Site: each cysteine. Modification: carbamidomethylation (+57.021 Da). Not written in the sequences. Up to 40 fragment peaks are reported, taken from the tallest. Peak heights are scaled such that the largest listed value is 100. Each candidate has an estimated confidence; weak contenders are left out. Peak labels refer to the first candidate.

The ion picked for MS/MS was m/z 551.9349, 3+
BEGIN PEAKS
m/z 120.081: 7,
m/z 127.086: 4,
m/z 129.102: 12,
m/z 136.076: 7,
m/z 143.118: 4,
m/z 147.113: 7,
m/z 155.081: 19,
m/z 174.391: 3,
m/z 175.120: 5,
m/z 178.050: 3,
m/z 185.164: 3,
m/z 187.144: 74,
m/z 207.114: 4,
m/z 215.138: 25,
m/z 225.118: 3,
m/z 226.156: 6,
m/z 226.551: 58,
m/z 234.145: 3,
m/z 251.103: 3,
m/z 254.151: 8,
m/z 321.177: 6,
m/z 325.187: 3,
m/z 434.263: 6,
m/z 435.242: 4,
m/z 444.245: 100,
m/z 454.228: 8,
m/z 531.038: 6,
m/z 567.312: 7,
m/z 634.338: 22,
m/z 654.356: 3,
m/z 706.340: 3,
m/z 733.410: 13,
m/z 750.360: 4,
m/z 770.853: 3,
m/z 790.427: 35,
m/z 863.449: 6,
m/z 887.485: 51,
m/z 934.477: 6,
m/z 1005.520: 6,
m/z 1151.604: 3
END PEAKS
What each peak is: 175.120: y1 +R, 750.360: y6, 863.449: y7 +L, 934.477: y8 +A, 1005.520: y9 +A, 706.340: y12 2+ +DYQ, 770.853: y13 2+ +E, 215.138: a2, 136.076: imm Y
Likeliest peptide: LEDYQAALDKMNSR
Chance of being right: 0.90
Formula: C69H112N20O25S; Theoretical neutral mass: 1652.7828 Da; Share of listed intensity explained: 12%; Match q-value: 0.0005
Likely co-fragmented peptide: TLPGVAELSSK [z=2] - 147.113: y1, 234.145: y2, 321.177: y3, 434.263: y4, 733.410: y7, 887.485: y9

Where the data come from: The analysed material came from Fomitopsis pinicola. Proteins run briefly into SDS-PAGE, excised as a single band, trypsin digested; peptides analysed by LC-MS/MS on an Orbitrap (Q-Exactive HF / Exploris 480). Digestion of the proteins employed trypsin. MS instrument: Orbitrap Exploris 480.